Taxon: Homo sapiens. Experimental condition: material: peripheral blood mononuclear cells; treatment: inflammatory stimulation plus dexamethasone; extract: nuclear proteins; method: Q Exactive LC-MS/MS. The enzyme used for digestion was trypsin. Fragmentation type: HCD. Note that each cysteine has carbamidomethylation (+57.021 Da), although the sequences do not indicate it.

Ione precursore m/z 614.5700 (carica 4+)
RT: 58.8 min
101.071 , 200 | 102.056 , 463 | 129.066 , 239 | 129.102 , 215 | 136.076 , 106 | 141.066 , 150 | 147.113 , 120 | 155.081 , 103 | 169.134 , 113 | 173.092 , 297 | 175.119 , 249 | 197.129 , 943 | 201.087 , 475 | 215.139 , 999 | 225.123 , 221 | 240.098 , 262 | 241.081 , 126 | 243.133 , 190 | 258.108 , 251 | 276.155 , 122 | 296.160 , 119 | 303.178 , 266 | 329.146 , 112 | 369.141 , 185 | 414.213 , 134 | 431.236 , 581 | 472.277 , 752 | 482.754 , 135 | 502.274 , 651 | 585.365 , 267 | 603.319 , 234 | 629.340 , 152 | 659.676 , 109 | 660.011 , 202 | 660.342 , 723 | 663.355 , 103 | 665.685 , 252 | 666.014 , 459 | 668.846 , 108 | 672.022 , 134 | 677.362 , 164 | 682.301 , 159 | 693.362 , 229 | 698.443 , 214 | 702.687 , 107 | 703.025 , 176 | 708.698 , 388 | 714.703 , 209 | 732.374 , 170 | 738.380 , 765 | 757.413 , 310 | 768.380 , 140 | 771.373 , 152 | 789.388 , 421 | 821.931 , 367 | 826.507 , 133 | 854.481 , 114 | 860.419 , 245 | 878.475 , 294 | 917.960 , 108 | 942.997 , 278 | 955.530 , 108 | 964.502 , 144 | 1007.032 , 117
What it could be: {"ELAEQELEKQRQLAEGTAQQR": 0.99}
Modified residues: none | Theoretical neutral mass: 2454.2463 Da | Mass error: +1.9 ppm | Bonds covered: 17 of 20 | Taxon: Homo sapiens | Order taken from the database: E1-L2, R11-L13
Ion assignments: imm Q = 101.071, a1 = 102.056, int TA-H2O = 155.081, int TA = 173.092, y1 = 175.119, int AE = 201.087, a2 = 215.139, b2-H2O = 225.123, int EQ-H2O = 240.098, b2 = 243.133, int EQ = 258.108, b3-H2O = 296.160, y2 = 303.178, int AEQ = 329.146, y3-NH3 = 414.213, y3 = 431.236, y4 = 502.274, y5 = 603.319, y11++ = 629.340, y6 = 660.342, b11-H2O++ = 668.846, b6-H2O = 682.301, y12++ = 693.362, y18+++ = 714.703, y19+++ = 738.380, y13++ = 757.413, y7-H2O = 771.373, y7 = 789.388, y14++ = 821.931, y8 = 860.419, y15++ = 878.475, b16-H2O++ = 917.960, y16++ = 942.997, y17++ = 1007.032